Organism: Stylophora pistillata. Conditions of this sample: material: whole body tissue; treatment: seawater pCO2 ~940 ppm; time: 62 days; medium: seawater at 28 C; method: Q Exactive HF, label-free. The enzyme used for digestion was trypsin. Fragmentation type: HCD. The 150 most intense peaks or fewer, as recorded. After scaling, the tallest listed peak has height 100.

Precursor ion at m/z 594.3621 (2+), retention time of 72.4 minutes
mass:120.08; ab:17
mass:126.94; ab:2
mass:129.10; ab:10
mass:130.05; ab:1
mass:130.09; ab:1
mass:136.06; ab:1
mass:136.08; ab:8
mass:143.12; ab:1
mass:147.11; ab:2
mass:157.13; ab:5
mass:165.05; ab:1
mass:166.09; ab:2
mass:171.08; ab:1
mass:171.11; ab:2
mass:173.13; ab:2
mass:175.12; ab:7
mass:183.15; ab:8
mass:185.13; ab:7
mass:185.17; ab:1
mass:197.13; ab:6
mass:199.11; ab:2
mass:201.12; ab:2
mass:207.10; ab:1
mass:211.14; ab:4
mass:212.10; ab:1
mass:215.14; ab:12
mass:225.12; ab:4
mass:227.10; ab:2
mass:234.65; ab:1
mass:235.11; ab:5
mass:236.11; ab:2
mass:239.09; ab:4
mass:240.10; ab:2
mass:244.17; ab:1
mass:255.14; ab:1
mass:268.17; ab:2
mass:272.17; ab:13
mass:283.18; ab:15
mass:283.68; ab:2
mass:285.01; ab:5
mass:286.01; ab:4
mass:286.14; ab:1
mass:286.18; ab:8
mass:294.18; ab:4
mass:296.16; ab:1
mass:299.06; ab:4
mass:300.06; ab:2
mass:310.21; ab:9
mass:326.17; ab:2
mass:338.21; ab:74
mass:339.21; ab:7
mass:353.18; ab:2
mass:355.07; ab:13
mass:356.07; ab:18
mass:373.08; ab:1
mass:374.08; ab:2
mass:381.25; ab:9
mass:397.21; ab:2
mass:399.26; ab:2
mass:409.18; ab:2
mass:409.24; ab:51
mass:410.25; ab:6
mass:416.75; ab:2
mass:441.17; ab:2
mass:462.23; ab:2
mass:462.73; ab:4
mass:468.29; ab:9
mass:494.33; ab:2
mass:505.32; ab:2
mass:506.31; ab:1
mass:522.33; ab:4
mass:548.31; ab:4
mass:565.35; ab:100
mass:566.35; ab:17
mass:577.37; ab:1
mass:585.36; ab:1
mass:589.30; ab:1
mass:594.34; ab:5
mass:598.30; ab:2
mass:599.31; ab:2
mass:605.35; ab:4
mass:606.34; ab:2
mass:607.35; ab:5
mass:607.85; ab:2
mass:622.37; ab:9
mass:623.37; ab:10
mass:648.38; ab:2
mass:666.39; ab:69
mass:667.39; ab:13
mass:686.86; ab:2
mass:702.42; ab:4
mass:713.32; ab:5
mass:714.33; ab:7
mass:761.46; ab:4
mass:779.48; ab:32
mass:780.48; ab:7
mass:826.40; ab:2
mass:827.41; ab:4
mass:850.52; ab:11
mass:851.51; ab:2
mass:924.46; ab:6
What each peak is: y1 at 175.12, y2 at 272.17, y4 at 468.29, y5 at 565.35, y5(2+) at 283.18, y6 at 666.39, y7 at 779.48, y8 at 850.52, b2 at 225.12, b3 at 338.21, b4 at 409.24, b5 at 522.33, b6 at 623.37, y2-NH3 at 255.14, y5-NH3 at 548.31, y6-H2O at 648.38, y7-H2O at 761.46, y8-H2O(2+) at 416.75, b6-NH3 at 606.34, b7-H2O at 702.42, a2 at 197.13, a3 at 310.21, a4 at 381.25, a5 at 494.33, precursor-H2O(2+) at 585.36, LA-CO internal at 157.13, TP-CO internal at 171.11, LA internal at 185.13, TP internal at 199.11, LT internal at 215.14, ALT-H2O internal at 268.17, ALT internal at 286.18, PPV internal at 294.18, TPP internal at 296.16, LALT internal at 399.26, y5(2+) iso1 at 283.68, b3 iso1 at 339.21, b4 iso1 at 410.25, y5 iso1 at 566.35, y6 iso1 at 667.39, y7 iso1 at 780.48
Potential peptides:
* (pyro)-QILALTPPVPR (confidence 0.75)
* (pyro)-QLLALTPPVPR (confidence 0.25)
Precursor neutral mass: 1186.710 Da